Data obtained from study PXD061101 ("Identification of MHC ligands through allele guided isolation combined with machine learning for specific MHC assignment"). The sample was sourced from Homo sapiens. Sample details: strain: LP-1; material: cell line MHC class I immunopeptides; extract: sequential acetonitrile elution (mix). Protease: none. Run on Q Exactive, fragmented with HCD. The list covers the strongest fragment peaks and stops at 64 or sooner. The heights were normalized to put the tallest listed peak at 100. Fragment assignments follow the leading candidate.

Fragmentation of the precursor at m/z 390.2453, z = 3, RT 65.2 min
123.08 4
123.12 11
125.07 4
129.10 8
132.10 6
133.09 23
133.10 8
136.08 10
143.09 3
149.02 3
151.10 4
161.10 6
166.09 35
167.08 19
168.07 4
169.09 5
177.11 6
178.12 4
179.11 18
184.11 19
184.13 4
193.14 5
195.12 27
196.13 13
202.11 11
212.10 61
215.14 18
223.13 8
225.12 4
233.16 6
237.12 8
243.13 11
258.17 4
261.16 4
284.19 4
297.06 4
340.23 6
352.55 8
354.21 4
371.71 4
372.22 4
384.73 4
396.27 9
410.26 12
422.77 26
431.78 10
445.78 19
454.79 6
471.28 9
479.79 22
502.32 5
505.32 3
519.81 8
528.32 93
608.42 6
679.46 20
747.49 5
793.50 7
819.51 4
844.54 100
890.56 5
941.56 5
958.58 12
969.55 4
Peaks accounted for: 166.09 y1, 184.11 internal-PN-CO, 212.10 internal-PN, 237.12 y2, 352.55 y9³⁺, 410.26 b7²⁺, 422.77 y7²⁺, 471.28 y8-NH3²⁺, 479.79 y8²⁺, 502.32 b9²⁺, 519.81 y9-NH3²⁺, 528.32 y9²⁺, 608.42 internal-PKRLL, 679.46 internal-PKRLLA, 747.49 y6, 819.51 b7, 844.54 y7, 941.56 y8-NH3, 958.58 y8
Assignment: LPNPKRLLAF, secure
PTMs: none | Monoisotopic mass: 1167.7128 Da | Precursor error: +1.1 ppm | Share of listed intensity explained: 57% | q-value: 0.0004 | From protein: Rho guanine nucleotide exchange factor TIAM1 (TIAM1, Q13009) | Protein positions: 633-642